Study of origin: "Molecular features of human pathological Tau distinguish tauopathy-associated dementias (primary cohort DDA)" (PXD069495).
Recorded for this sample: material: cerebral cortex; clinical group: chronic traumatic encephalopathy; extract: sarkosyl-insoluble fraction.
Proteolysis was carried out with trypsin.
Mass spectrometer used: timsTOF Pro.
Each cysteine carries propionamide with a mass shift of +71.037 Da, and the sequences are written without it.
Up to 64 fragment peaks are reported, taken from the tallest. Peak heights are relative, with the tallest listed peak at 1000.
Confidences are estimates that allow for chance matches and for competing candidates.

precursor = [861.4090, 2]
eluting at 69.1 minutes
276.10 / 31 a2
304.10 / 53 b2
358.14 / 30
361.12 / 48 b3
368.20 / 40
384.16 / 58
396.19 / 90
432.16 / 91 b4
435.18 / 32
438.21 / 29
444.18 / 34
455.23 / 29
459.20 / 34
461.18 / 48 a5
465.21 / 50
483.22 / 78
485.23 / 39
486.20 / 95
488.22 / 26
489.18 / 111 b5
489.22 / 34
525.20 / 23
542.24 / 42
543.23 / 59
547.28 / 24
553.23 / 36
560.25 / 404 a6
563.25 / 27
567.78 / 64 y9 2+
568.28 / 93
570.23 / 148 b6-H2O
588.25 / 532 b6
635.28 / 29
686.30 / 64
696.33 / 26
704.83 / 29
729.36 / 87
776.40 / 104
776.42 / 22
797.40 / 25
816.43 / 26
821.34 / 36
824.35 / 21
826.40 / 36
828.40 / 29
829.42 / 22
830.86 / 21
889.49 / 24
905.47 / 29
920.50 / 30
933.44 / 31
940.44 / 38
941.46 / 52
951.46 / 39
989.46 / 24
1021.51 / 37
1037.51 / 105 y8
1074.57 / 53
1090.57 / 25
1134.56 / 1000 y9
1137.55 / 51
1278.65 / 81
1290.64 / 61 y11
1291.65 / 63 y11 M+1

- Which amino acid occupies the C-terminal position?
  Lysine, written K.

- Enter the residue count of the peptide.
  Residue count: 15.

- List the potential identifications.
  #1 CEGAGVPPPAFEWYK - 99%

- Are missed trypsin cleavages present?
  Zero.

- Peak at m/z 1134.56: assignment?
  That peak, m/z 1134.56, is y9: the last 9 residues (PPPAFEWYK), charge 1+.